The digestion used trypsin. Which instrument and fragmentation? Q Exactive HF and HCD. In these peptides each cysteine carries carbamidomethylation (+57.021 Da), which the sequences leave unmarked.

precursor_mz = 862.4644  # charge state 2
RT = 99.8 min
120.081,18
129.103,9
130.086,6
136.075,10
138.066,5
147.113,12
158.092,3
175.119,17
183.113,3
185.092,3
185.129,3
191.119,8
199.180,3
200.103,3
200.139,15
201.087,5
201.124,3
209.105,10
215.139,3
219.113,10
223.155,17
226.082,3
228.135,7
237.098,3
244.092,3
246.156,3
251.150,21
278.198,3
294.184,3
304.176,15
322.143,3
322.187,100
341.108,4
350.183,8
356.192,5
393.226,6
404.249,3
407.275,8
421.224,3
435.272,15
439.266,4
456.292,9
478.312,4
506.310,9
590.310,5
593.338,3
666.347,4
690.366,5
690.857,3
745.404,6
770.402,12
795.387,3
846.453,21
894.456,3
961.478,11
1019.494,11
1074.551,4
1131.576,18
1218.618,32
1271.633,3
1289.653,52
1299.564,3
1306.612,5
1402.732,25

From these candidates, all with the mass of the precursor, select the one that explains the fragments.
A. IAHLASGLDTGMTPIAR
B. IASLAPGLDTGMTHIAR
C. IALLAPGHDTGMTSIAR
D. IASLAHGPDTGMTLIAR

Choice A, IAHLASGLDTGMTPIAR. b and y ions that find a matching peak: 17 for A, 4 for B, 4 for C and 7 for D.

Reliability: confident, 99%
Peak identities: y1 = 175.12, y2 = 246.16, y4 = 456.29, y7 = 745.40, y8 = 846.45, y9 = 961.48, y10 = 1074.55, y11 = 1131.58, y12 = 1218.62, y13 = 1289.65, y14 = 1402.73, y15 2+ = 770.40, b2 = 185.13, b3 = 322.19, b4 = 435.27, b5 = 506.31, b6 = 593.34, y1-NH3 = 158.09, y4-NH3 = 439.27, y13-H2O = 1271.63, b3-H2O = 304.18, a4 = 407.28, a5 = 478.31, internal AH = 209.11, internal HL-CO = 223.16, internal HL = 251.15, internal AHLA = 393.23
Likely also present: NIQAEEM[Oxidation]VEFDSGIK [z=2] - y1 = 147.11, b2 = 228.14, b3 = 356.19, y4 = 404.25, y6 = 666.35, y7 = 795.39, y8 = 894.46